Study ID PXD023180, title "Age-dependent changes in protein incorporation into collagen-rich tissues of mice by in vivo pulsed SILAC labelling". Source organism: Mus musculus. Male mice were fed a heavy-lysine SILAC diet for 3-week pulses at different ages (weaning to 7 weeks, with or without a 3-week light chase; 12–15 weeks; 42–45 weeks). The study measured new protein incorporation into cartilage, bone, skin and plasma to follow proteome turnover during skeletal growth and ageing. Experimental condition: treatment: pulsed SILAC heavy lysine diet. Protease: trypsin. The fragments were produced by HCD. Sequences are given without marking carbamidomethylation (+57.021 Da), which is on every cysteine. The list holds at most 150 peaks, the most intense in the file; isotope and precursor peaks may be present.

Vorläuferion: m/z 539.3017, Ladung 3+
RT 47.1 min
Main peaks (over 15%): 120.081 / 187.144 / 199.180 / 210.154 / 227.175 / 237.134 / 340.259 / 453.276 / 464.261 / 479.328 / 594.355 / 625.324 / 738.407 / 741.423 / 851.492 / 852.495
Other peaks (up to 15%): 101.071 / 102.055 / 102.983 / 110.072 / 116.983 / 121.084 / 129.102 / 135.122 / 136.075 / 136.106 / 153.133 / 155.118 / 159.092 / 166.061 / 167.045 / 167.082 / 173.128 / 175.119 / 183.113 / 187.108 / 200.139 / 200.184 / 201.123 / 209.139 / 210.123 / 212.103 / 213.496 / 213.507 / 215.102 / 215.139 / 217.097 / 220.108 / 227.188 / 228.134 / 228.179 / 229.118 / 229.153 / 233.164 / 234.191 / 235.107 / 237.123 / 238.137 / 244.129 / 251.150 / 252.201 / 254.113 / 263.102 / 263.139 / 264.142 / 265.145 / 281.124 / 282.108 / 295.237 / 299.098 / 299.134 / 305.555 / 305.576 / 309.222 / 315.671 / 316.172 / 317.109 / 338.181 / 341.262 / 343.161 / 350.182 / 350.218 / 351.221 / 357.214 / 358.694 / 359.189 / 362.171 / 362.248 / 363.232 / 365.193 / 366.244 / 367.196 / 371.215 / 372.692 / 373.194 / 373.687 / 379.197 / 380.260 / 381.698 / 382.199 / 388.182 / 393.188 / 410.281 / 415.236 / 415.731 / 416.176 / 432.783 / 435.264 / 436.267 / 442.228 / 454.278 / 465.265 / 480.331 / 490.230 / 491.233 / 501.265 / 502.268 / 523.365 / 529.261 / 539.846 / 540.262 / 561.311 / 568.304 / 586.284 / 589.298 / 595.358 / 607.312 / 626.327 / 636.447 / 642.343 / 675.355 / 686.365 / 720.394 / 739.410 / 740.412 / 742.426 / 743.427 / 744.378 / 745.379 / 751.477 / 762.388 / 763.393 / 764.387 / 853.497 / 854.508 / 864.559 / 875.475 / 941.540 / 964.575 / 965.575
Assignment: VHINPNSLFDVQVK(+6.02)
Confidence: 0.99
Competing matches: -
PTMs: a heavy SILAC label on K14
Elemental formula: C67[13C]6H116N20O21
Theoretical neutral mass: 1614.8825 Da
Mass error: +0.5 ppm
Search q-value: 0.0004
Neutral mass: 1614.883 Da
Order not fixed by the main ion series: V1-H2
Matched peaks: 153.13 y1+ +K(+6.02), 252.20 y2+ +V, 380.26 y3+ +Q, 479.33 y4+ +V, 594.36 y5+ +D, 741.42 y6+ +F, 371.22 y6++, 854.51 y7+ +L, 941.54 y8+ +S, 237.13 b2+ +VH, 350.22 b3+ +I, 464.26 b4+ +N, 561.31 b5+ +P, 675.36 b6+ +N, 338.18 b6++, 762.39 b7+ +S, 381.70 b7++, 875.48 b8+ +L, 135.12 y1-H2O+, 136.11 y1-NH3+, 234.19 y2-H2O+, 362.25 y3-H2O+, 363.23 y3-NH3+, 568.30 y10-NH3++, 625.32 y11-NH3++, 744.38 b7-H2O+, 372.69 b7-H2O++, 209.14 a2+, 436.27 a4+, 281.12 int(PNS-H2O), 299.13 int(PNS), 343.16 int(DVQ), 362.17 int(FDV), 365.19 int(HIN), 442.23 int(DVQV), 490.23 int(FDVQ), 101.07 Q immonium, 110.07 H immonium, 120.08 F immonium, 121.08 F immonium 13C, 238.14 b2+ 13C, 351.22 b3+ 13C, 373.19 b7-H2O++ 13C, 382.20 b7++ 13C, 465.27 b4+ 13C, 480.33 y4+ 13C, 491.23 int(FDVQ) 13C, 595.36 y5+ 13C, 742.43 y6+ 13C, 743.43 y6+ 13C2, 745.38 b7-H2O+ 13C, 763.39 b7+ 13C